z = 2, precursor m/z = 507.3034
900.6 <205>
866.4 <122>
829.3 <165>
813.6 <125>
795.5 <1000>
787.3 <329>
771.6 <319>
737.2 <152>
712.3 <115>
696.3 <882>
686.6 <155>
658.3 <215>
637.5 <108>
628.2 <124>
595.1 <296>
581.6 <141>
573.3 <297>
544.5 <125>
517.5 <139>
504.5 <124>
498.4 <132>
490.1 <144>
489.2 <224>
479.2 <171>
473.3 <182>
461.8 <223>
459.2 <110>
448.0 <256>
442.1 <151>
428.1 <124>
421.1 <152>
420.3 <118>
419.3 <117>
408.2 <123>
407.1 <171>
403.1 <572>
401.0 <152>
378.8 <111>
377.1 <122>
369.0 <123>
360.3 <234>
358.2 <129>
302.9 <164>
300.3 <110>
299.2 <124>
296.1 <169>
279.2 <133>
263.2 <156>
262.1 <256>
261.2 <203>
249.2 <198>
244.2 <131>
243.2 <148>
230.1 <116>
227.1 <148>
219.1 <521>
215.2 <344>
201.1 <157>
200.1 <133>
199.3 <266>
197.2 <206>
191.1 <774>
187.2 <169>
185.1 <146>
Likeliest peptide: EILNAIVNK (0.90)
Modifications: none; Molecular formula: C45H80N12O14; Calculated mass: 1012.5917 Da; Mass error: +0.5 ppm; Bond coverage: 5 of 8; Protein: PMS1 homolog 1, mismatch repair system component (Pms1, Q8K119); Organism: Mus musculus; Residues whose order the peaks leave open: E1-I2, L3-N4, N8-K9
Peak identities: 215.2 (a2+), 243.2 (b2+), 261.2 (y2+), 360.3 (y3+), 473.3 (y4+), 498.4 (precursor-H2O++), 544.5 (y5+), 771.6 (y7+)

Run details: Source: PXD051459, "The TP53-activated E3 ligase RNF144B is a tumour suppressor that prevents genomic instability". The sample was sourced from Mus musculus. The sample: material: oncogene-expressing (E1A, HRas G12V) mouse embryonic fibroblasts; genotype: control shRNA (Renilla); medium: DMEM with 10% FBS. The protease here was trypsin. The instrument in this experiment was Orbitrap Eclipse; ions were fragmented by HCD. MS2 resolution: low (0.5 m/z tolerance).